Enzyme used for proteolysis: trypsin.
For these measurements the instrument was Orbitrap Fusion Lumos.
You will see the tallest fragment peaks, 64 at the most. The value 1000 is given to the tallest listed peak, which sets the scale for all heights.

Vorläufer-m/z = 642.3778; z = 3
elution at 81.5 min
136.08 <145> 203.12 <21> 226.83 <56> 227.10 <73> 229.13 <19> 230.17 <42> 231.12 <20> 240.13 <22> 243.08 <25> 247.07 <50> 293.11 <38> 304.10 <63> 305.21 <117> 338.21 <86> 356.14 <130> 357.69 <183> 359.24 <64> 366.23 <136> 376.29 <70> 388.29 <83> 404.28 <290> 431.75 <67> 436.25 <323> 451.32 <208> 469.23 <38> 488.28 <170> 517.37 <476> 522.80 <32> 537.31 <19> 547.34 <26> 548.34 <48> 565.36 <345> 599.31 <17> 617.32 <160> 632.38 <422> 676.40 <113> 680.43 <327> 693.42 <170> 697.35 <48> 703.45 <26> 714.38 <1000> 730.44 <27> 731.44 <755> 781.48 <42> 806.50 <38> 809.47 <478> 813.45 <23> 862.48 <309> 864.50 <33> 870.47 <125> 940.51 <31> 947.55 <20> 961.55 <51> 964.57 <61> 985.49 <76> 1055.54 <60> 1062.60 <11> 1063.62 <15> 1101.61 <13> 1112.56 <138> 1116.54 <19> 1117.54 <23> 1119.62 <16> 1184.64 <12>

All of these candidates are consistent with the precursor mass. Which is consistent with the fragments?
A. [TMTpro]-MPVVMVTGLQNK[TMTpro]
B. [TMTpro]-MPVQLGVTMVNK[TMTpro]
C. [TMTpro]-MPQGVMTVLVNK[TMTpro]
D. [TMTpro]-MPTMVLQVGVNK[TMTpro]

Option A. Matched fragment ions of the b and y series: 12 for A, 4 for B, 3 for C and 3 for D.

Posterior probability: 0.99
Identified fragments: 305.21 is whole tag, 436.25 is b1, 451.32 is y1, 548.34 is y2-NH3, 565.36 is y2, 632.38 is b3, 676.40 is y3-NH3, 693.42 is y3, 703.45 is a4, 731.44 is b4, 806.50 is y4, 862.48 is b5, 947.55 is y6-NH3, 961.55 is b6, 964.57 is y6, 1062.60 is b7, 1101.61 is b8-H2O, 1119.62 is b8
Apparently also in the isolation window: [TMTpro]-VLYEMDGVPEELAR (3+, m/z 642.34): 359.24 is y3, 488.28 is y4, 517.37 is b2, 617.32 is y5, 680.43 is b3, 714.38 is y6, 809.47 is b4, 813.45 is y7, 870.47 is y8, 940.51 is b5, 985.49 is y9, 1055.54 is b6, 1112.56 is b7, 1116.54 is y10